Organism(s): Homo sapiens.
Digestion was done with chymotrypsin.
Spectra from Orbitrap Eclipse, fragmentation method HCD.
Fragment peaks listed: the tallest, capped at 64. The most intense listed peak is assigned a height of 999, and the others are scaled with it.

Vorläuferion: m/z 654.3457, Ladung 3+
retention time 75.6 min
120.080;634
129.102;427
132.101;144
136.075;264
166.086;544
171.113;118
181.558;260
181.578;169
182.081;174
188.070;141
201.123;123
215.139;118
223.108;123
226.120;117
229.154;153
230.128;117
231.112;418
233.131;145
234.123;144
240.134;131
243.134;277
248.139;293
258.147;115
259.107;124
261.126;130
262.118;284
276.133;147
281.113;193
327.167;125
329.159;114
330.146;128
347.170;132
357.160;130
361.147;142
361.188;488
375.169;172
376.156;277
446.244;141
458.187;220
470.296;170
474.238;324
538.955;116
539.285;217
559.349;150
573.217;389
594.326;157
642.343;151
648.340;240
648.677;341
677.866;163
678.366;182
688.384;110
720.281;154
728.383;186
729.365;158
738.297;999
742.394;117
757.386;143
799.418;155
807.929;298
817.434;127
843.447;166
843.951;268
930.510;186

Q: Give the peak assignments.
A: imm. F = 120.080, precursor-H2O^3 isotope = 648.677, y14^2 = 807.929, a2 = 248.139, y2-H2O = 243.134, y15^2 isotope = 843.951, precursor-H2O^3 = 648.340, y14^3 isotope = 539.285, y8 = 930.510, y15^2 = 843.447, y10^2 = 594.326, y7-H2O = 799.418, b2 = 276.133, y1 = 132.101, b3 = 347.170, b3-NH3 = 330.146, y7 = 817.434, int(PTQ) = 327.167, b2-NH3 = 259.107, y14^3 = 538.955, b3-H2O = 329.159, y6 = 688.384

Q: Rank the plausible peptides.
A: QFAPTQTKELEEKVAEL
Probability: 99%